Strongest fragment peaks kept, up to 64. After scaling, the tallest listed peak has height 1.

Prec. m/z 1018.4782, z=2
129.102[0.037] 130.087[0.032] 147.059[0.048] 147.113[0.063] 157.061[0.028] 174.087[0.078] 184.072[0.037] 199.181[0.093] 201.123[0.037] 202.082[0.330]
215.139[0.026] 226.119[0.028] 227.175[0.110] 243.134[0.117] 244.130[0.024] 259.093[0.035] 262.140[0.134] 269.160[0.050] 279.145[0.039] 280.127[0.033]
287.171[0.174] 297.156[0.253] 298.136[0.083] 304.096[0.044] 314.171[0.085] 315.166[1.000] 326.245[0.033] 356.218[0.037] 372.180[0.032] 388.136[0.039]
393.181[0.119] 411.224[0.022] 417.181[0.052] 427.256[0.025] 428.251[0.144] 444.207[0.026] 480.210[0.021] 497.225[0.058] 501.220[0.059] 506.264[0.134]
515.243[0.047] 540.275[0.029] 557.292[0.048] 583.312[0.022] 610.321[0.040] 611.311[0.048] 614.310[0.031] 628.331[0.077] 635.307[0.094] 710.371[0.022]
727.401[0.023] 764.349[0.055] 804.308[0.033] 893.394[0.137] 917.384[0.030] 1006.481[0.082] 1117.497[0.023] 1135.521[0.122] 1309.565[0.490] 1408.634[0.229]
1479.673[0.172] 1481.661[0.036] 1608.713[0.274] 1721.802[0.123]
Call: none found

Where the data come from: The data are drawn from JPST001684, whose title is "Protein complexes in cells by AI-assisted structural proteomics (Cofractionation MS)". Organism(s): Bacillus subtilis subsp. subtilis str. 168. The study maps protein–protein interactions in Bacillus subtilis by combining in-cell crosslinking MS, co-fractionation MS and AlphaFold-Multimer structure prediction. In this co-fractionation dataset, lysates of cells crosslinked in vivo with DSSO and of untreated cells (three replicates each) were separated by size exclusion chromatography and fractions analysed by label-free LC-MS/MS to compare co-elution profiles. Proteolysis: trypsin. Instrument of acquisition: Q Exactive.